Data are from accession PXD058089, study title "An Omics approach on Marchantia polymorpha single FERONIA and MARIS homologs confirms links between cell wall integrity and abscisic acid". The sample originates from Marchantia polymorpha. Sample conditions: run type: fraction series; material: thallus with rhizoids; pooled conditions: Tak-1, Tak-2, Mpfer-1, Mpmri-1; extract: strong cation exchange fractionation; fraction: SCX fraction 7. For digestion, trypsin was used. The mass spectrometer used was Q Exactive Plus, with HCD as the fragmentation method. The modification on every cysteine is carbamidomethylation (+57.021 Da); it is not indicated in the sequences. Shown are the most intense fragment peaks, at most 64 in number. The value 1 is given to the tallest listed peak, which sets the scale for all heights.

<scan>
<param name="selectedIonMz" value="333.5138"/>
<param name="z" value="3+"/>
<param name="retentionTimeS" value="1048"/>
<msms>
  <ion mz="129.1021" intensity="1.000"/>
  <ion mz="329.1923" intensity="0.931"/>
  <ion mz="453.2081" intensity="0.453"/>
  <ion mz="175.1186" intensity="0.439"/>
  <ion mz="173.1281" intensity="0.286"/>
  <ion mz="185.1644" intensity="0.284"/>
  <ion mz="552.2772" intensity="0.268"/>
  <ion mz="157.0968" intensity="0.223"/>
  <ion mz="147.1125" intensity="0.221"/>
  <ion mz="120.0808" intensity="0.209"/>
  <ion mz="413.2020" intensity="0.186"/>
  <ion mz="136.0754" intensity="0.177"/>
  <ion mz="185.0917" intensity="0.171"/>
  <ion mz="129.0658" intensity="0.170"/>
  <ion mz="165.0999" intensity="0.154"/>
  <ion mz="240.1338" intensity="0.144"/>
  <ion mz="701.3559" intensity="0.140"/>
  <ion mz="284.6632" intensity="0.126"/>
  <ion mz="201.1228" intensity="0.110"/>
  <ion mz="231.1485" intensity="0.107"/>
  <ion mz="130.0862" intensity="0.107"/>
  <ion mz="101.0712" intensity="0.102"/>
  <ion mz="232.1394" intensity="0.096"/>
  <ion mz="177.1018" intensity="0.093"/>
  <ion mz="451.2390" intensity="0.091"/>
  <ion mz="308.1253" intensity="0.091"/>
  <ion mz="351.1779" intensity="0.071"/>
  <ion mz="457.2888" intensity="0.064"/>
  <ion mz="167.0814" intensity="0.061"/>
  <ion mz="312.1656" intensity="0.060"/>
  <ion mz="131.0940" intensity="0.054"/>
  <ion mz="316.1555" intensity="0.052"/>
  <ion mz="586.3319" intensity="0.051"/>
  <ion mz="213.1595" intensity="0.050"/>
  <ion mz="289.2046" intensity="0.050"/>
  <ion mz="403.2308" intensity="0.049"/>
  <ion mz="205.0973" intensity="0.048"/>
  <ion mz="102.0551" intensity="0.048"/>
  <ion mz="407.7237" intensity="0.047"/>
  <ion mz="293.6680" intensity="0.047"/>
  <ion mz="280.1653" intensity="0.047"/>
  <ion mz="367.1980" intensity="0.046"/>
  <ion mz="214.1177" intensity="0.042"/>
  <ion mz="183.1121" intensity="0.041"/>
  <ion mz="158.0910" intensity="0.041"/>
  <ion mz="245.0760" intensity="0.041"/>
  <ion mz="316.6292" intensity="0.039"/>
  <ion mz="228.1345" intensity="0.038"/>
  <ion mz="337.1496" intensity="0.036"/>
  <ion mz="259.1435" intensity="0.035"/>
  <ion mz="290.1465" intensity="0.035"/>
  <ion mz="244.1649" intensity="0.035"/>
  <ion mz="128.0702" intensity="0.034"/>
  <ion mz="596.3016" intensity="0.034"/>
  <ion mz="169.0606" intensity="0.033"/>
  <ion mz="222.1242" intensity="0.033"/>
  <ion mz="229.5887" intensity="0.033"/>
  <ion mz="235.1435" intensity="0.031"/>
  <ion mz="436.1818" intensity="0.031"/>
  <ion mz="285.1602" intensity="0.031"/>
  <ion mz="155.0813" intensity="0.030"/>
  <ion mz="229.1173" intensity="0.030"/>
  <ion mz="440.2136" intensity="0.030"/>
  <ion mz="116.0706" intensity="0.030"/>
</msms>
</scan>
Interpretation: PSLDEKPGR [0.99]
Modifications: none
Precursor error: +0.3 ppm
Explained intensity: 39%
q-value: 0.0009
Peaks accounted for: 102.0551 (imm(E)), 157.0968 (a2), 158.0910 (y1-NH3), 165.0999 (y3++), 167.0814 (b2-H2O), 175.1186 (y1), 185.0917 (b2), 232.1394 (y2), 280.1653 (b3-H2O), 284.6632 (y5-H2O++), 293.6680 (y5++), 312.1656 (y3-NH3), 329.1923 (y3), 351.1779 (y6++), 407.7237 (y7++), 413.2020 (b4), 451.2390 (y8++), 457.2888 (y4), 586.3319 (y5), 701.3559 (y6)